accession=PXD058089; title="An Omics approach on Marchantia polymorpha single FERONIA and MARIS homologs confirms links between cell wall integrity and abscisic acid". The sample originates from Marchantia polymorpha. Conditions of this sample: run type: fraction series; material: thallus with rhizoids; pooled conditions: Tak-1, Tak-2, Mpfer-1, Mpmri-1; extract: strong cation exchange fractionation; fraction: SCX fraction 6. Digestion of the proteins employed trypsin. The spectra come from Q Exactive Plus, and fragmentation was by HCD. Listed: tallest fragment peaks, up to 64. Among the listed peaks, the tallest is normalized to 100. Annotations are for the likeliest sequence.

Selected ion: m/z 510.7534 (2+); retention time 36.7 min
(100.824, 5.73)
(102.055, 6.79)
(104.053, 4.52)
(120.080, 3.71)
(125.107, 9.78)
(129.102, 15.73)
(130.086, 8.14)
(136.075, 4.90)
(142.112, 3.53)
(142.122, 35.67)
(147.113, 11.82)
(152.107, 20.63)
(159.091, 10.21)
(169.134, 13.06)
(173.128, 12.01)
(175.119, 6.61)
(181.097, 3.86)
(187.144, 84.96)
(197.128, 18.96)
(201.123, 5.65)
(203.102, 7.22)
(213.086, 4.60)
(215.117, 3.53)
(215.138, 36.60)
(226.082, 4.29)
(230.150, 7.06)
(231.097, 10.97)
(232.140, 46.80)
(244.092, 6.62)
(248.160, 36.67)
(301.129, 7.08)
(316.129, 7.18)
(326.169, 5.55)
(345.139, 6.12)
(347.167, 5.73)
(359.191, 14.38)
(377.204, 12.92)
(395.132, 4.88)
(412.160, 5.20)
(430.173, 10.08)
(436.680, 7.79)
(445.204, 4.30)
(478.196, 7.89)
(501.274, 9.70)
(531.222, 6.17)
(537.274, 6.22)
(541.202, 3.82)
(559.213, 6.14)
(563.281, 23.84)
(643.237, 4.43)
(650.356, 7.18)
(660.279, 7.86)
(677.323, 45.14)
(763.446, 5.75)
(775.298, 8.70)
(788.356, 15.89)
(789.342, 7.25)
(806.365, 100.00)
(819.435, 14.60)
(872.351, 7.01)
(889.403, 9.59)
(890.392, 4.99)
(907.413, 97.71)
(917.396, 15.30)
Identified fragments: 147.113 [y1+ +K] | 248.160 [y2+ +T] | 377.204 [y3+ +E] | 563.281 [y4+ +W] | 677.323 [y5+ +N] | 806.365 [y6+ +E] | 907.413 [y7+ +T] | 215.138 [b2+ +LT] | 129.102 [y1-H2O+] | 130.086 [y1-NH3+] | 230.150 [y2-H2O+] | 359.191 [y3-H2O+] | 788.356 [y6-H2O+] | 789.342 [y6-NH3+] | 889.403 [y7-H2O+] | 890.392 [y7-NH3+] | 445.204 [y7-H2O++] | 197.128 [b2-H2O+] | 326.169 [b3-H2O+] | 187.144 [a2+] | 203.102 [TE-CO internal] | 213.086 [TE-H2O internal] | 226.082 [EN-H2O internal] | 231.097 [TE internal] | 244.092 [EN internal] | 301.129 [NW internal] | 316.129 [WE internal] | 345.139 [TEN internal] | 412.160 [ENW-H2O internal] | 430.173 [ENW internal] | 531.222 [TENW internal] | 559.213 [ENWE internal] | 102.055 [immonium E] | 159.091 [immonium W]
Proposed peptide: LTENWETK
Assignment confidence: 99%
Monoisotopic mass: 1019.4924 Da | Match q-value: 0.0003 | Protein's organism: Marchantia polymorpha | Observed mass: 1019.492 Da | Order not fixed by the main ion series: none